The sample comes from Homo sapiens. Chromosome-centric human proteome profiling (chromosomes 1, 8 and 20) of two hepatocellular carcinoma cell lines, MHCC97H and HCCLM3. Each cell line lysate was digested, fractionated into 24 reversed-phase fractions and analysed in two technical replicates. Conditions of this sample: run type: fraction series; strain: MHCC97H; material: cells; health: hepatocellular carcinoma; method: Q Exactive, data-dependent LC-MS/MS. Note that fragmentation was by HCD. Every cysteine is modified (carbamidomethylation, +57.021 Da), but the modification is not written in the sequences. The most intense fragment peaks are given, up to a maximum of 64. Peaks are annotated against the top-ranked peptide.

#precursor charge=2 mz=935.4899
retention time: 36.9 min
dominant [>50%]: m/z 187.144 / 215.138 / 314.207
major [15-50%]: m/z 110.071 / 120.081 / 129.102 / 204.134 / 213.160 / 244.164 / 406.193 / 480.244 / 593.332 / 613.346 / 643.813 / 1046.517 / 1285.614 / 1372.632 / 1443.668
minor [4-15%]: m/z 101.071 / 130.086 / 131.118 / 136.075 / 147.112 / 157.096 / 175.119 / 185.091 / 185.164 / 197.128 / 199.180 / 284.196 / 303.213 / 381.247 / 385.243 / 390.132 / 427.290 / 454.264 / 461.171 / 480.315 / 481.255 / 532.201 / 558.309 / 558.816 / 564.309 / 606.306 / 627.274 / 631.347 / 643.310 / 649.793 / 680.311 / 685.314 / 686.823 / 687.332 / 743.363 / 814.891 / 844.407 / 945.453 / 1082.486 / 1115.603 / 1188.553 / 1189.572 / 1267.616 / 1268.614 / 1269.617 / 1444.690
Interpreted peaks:
b2	215.14
b3	314.21
a2	187.14
y12	1285.61
y1-H2O	129.10
imm. H	110.07
y2	204.13
y13	1372.63
int IV	213.16
y12(2+)+i	643.81
y4	406.19
y14	1443.67
int VLA	284.20
y1	147.11
y12(2+)	643.31
int IV-CO	185.16
b4	427.29
y9	945.45
y11	1188.55
y1-NH3	130.09
y7	743.36
y6	606.31
b5-H2O	480.32
int PGWTTH	680.31
b2-H2O	197.13
y12-H2O	1267.62
y8	844.41
int SP	185.09
int SP-CO	157.10
y13(2+)	686.82
Suggested sequence: TIVLASPGWTTHSISDGK
Certainty: confident
Chemical formula: C83H132N22O27; Theoretical neutral mass: 1868.9632 Da; Error: +1.1 ppm; Measured neutral mass: 1868.965 Da; Order not shown by the fragments: T1-I2, G8-W9, S13-I14, S15-D16